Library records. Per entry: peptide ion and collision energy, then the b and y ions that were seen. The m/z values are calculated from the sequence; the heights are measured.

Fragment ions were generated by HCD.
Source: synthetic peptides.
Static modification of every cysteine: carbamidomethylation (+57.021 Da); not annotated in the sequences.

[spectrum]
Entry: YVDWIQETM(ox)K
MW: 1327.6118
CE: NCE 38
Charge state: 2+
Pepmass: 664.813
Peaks
mz 147.113, RelativeIntensity 220, label y1
mz 263.139, RelativeIntensity 840, label b2
mz 294.148, RelativeIntensity 510, label y2
mz 378.166, RelativeIntensity 1000, label b3
mz 395.196, RelativeIntensity 720, label y3
mz 524.238, RelativeIntensity 350, label y4
mz 564.245, RelativeIntensity 90, label b4
mz 652.297, RelativeIntensity 380, label y5
mz 677.329, RelativeIntensity 20, label b5
mz 765.381, RelativeIntensity 310, label y6
mz 934.430, RelativeIntensity 20, label b7
mz 951.460, RelativeIntensity 90, label y7
mz 1066.487, RelativeIntensity 190, label y8
mz 1165.556, RelativeIntensity 20, label y9

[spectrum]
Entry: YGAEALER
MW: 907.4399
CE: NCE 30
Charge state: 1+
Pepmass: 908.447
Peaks
mz 175.119, RelativeIntensity 1000, label y1
mz 292.129, RelativeIntensity 150, label b3
mz 304.162, RelativeIntensity 110, label y2
mz 421.172, RelativeIntensity 130, label b4
mz 488.283, RelativeIntensity 620, label y4
mz 492.209, RelativeIntensity 240, label b5
mz 605.293, RelativeIntensity 170, label b6

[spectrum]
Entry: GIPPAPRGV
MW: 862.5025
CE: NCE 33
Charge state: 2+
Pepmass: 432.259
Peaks
mz 171.113, RelativeIntensity 20, label b2
mz 298.679, RelativeIntensity 390, label y6++
mz 347.206, RelativeIntensity 680, label y7++
mz 428.262, RelativeIntensity 160, label y4
mz 499.299, RelativeIntensity 130, label y5
mz 596.352, RelativeIntensity 1000, label y6
mz 693.404, RelativeIntensity 210, label y7

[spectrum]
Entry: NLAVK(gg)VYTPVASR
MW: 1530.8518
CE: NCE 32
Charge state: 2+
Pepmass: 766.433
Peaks
mz 175.119, RelativeIntensity 40, label y1
mz 228.134, RelativeIntensity 590, label b2
mz 262.151, RelativeIntensity 50, label y2
mz 299.171, RelativeIntensity 580, label b3
mz 333.188, RelativeIntensity 50, label y3
mz 398.240, RelativeIntensity 110, label b4
mz 529.309, RelativeIntensity 340, label y5
mz 567.817, RelativeIntensity 160, label y9++
mz 617.351, RelativeIntensity 100, label y10++
mz 630.357, RelativeIntensity 290, label y6
mz 640.378, RelativeIntensity 50, label b5
mz 652.870, RelativeIntensity 50, label y11++
mz 709.412, RelativeIntensity 70, label y12++
mz 739.446, RelativeIntensity 30, label b6
mz 793.420, RelativeIntensity 900, label y7
mz 892.489, RelativeIntensity 1000, label y8
mz 902.509, RelativeIntensity 50, label b7
mz 1003.557, RelativeIntensity 10, label b8
mz 1134.627, RelativeIntensity 810, label y9
mz 1233.695, RelativeIntensity 350, label y10
mz 1304.732, RelativeIntensity 250, label y11

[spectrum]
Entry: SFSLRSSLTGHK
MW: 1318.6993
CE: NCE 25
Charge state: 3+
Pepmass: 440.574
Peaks
mz 147.113, RelativeIntensity 20, label y1
mz 235.108, RelativeIntensity 90, label b2
mz 435.224, RelativeIntensity 10, label b4
mz 442.241, RelativeIntensity 30, label y4
mz 443.249, RelativeIntensity 20, label y8++
mz 499.791, RelativeIntensity 50, label y9++
mz 543.307, RelativeIntensity 1000, label y10++
mz 616.841, RelativeIntensity 70, label y11++